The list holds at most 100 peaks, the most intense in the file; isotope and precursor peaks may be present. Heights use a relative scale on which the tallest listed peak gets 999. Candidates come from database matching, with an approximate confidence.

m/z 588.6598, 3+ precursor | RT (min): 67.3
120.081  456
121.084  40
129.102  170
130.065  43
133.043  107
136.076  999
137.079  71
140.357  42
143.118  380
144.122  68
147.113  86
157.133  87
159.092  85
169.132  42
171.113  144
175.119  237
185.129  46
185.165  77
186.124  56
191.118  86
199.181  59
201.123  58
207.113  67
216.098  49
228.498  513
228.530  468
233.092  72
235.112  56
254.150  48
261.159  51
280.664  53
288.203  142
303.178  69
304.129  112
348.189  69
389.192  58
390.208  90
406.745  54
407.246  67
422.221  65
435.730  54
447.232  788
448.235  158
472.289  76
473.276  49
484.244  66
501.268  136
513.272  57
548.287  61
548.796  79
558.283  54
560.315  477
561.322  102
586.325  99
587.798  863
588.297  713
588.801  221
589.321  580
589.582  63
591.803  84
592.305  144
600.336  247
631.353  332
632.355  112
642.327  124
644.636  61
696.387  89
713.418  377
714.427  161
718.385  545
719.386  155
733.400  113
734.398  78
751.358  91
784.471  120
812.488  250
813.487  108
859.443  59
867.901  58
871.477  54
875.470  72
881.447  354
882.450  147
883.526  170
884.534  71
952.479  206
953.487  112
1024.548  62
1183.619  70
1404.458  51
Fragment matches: 175.119 [y1+ +R]; 303.178 [y2+ +Q]; 390.208 [y3+ +S]; 447.232 [y4+ +G]; 560.315 [y5+ +L]; 280.664 [y5++]; 631.353 [y6+ +A]; 718.385 [y7+ +S]; 881.447 [y8+ +Y]; 952.479 [y9+ +A]; 501.268 [b4+]; 600.336 [b5+ +V]; 713.418 [b6+ +L]; 812.488 [b7+ +V]; 406.745 [b7++]; 883.526 [b8+ +A]; 484.244 [b4-NH3+]; 696.387 [b6-NH3+]; 473.276 [a4+]; 143.118 [internal VA-CO]; 157.133 [internal AL-CO]; 171.113 [internal VA]; 185.129 [internal AL]; 216.098 [internal SQ]; 136.076 [Y immonium]; 137.079 [Y immonium isotope]; 144.122 [internal VA-CO isotope]; 448.235 [y4+ isotope]; 561.322 [y5+ isotope]; 632.355 [y6+ isotope]; 714.427 [b6+ isotope]; 719.386 [y7+ isotope]; 813.487 [b7+ isotope]; 882.450 [y8+ isotope]; 884.534 [b8+ isotope]; 953.487 [y9+ isotope]
Top candidate: SK[Carbamidomethyl]DIVLVAYSALGSQR
Estimated probability: 0.40
Alternatives: SKD[Carbamidomethyl]IVLVAYSALGSQR - 0.20; [Carbamidomethyl]-SKDIVLVAYSALGSQR - 0.15
Neutral mass: 1762.958 Da

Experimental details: Sample origin: Homo sapiens. Recorded for this sample: strain: A549; material: cells. Proteins were subjected to digestion with trypsin. MS/MS on Orbitrap Exploris 480, fragmentation by HCD.